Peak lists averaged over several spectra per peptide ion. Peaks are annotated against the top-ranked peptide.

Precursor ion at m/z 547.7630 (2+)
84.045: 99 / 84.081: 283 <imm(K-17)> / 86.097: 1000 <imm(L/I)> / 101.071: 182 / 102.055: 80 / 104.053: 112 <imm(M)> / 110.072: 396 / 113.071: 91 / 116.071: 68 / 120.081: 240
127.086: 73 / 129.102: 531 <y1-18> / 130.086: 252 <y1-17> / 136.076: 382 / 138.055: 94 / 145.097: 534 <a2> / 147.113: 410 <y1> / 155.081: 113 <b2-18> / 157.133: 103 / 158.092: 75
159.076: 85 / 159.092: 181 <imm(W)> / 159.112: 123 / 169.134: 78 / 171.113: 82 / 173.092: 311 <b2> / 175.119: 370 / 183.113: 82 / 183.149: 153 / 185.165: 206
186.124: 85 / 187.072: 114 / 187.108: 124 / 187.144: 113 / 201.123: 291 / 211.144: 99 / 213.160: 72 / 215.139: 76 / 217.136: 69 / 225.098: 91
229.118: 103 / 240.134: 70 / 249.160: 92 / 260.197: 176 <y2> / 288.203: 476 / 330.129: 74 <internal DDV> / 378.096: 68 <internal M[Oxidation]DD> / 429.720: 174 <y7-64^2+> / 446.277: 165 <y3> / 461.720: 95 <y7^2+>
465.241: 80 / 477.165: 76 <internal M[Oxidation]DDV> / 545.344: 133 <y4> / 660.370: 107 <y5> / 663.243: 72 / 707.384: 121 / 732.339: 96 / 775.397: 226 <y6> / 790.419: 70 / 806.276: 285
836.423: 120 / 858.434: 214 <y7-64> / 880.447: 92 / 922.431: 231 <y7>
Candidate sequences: {"TAM[Oxidation]DDVWLK": "almost certain, 99%"}
Chemical formula: C48H75N11O16S
Backbone bonds with an ion: 7 of 8
From protein: Oxygen-insensitive NAD(P)H nitroreductase (nfsB, P38489)
Location: 88-96

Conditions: The specimen is from Escherichia coli. The fragments were produced by HCD.